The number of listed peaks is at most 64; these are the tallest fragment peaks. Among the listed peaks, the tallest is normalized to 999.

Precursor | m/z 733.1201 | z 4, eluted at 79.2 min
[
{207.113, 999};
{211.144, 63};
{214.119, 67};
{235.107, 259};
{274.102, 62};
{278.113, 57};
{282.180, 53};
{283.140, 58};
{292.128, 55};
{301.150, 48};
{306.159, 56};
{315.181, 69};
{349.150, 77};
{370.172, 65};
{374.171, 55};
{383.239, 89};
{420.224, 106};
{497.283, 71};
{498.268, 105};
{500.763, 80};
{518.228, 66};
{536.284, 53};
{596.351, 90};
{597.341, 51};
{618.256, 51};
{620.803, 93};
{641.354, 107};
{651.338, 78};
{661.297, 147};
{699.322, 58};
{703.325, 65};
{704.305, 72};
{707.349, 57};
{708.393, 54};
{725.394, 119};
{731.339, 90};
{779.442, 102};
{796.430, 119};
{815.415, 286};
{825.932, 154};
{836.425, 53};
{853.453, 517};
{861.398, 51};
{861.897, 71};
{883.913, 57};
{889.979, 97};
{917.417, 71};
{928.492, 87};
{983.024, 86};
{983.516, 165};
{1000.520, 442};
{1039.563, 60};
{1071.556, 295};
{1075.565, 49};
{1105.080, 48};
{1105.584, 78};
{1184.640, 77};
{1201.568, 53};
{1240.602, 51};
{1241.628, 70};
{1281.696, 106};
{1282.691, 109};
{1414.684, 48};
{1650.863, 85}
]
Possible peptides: {"AYGGVSGEMLWKPANSPLAFGAEVNHVK": 0.99}
Modifications: none; Calculated mass: 2928.4592 Da; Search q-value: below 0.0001; Protein: YjbH domain-containing protein (Pden_4134, A1B9K4); Protein's organism: Paracoccus denitrificans; Measured neutral mass: 2928.451 Da; Order not fixed by the main ion series: A1-Y2, S6-E8, P13-S16, H26-K28
Marked peaks: 383.239 -> y3+; 497.283 -> y4+; 596.351 -> y5+; 725.394 -> y6+; 796.430 -> y7+; 853.453 -> y8+; 1000.520 -> y9+; 500.763 -> y9++; 1071.556 -> y10+; 536.284 -> y10++; 1184.640 -> y11+; 1281.696 -> y12+; 641.354 -> y12++; 1650.863 -> y16+; 825.932 -> y16++; 889.979 -> y17++; 983.024 -> y18++; 1039.563 -> y19++; 1105.080 -> y20++; 1241.628 -> y23++; 235.107 -> b2+; 292.128 -> b3+; 349.150 -> b4+; 836.425 -> y8-NH3+; 207.113 -> a2+; 211.144 -> internal-PL; 214.119 -> internal-VN; 274.102 -> internal-SGE; 278.113 -> internal-YGG; 282.180 -> internal-PLA; 283.140 -> internal-PAN; 301.150 -> internal-GGVS; 315.181 -> internal-WK; 370.172 -> internal-PANS; 374.171 -> internal-EML; 1105.584 -> y20++ 13C; 1282.691 -> y12+ 13C

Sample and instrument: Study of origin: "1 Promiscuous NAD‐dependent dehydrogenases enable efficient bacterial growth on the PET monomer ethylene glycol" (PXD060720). Source species: Paracoccus denitrificans SD1. Sample conditions: material: cells. The peptides result from digestion with trypsin. The spectra come from Orbitrap Exploris 480, and fragmentation was by HCD.